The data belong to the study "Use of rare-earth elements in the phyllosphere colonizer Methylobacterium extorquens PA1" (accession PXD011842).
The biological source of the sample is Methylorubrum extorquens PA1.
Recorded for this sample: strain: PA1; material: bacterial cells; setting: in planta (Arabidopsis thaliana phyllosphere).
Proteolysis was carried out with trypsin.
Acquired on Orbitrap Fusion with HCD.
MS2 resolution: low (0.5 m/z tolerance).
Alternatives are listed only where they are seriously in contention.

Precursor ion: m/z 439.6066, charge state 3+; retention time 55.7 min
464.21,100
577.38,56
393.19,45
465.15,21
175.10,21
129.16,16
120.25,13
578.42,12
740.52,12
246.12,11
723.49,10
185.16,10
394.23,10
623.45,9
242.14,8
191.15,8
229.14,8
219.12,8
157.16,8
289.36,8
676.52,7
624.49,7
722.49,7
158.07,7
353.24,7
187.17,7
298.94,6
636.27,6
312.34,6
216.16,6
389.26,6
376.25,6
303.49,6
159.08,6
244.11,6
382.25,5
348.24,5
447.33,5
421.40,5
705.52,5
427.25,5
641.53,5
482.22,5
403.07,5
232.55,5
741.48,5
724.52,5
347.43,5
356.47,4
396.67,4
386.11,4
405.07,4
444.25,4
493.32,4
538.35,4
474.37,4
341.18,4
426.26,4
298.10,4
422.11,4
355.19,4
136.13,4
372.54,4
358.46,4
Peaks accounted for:
175.10	y1
246.12	y2
393.19	y3
464.21	y4
577.38	y5
389.26	y7++
538.35	y10++
242.14	b2
355.19	b3
740.52	b7
427.25	b8++
229.14	y2-NH3
623.45	b6-H2O
120.25	immonium F
394.23	y3 iso1
465.15	y4 iso1
578.42	y5 iso1
741.48	b7 iso1
Assignment: LKLQGTVIAFAR (0.99)
Modified residues: none
Calculated mass: 1315.7976 Da
Explained intensity: 56%
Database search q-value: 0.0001
Source protein: Putative transcriptional regulator, TetR family (KEC54_21235, A0A1P8QQF8)
Location: 169-180
Protein's organism: Methylorubrum extorquens
Observed mass: 1315.798 Da